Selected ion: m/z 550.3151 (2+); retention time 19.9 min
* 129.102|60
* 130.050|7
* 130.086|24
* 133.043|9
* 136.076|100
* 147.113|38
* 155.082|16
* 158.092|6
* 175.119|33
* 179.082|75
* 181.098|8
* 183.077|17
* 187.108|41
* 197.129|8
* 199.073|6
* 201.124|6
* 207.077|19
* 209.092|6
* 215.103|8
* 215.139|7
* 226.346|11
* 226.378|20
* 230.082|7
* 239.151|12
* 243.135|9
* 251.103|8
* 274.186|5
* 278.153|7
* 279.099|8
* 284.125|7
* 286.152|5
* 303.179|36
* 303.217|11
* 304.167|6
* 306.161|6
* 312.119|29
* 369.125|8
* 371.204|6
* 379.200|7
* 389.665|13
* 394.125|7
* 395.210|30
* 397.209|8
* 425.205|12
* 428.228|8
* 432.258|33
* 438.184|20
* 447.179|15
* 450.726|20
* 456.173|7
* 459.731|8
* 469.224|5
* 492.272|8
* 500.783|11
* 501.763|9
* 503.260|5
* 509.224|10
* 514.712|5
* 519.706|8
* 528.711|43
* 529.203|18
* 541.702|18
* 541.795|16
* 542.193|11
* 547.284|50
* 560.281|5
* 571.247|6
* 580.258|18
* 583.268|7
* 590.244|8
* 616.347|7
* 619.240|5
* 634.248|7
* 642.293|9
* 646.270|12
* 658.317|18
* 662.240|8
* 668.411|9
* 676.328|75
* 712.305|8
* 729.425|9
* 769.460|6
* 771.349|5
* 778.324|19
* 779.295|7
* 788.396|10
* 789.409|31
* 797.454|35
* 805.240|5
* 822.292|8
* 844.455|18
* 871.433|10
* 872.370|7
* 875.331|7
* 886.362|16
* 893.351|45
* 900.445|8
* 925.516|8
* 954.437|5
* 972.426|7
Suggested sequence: VRDLLAEQR - very likely
Modifications: none
Molecular formula: C46H82N16O15
Monoisotopic mass: 1098.6146 Da
Intensity explained: 15%
Cleavages seen: 8 of 8
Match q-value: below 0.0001
Source protein: Protein THEM6 (THEM6, Q8WUY1)
Organism: Homo sapiens
Order taken from the database: none
What each peak is: {"y1-NH3": 158.092, "y1": 175.119, "b2-NH3": 239.151, "y2-NH3": 286.152, "y2": 303.179, "b3": 371.204, "y8-NH3++": 492.272, "y8++": 500.783, "y4": 503.260, "prec-NH3++": 541.795, "y5": 616.347, "b6": 668.411, "y6": 729.425, "a7": 769.460, "b7": 797.454, "y7": 844.455, "b8": 925.516}

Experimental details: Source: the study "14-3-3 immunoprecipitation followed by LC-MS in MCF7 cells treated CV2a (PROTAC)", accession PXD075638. Organism: Homo sapiens. Pan-14-3-3 antibody immunoprecipitation from 1 mg lysate on protein A/G magnetic beads, on-bead trypsin digestion, C18 desalting; nanoLC C18 50 cm, 68 min gradient, Orbitrap Exploris 480, DDA HCD positive mode. Recorded for this sample: strain: MCF7; material: cells; extract: pan-14-3-3 immunoprecipitation. Protease: trypsin. Precursors were fragmented using HCD; instrument: Orbitrap Exploris 480.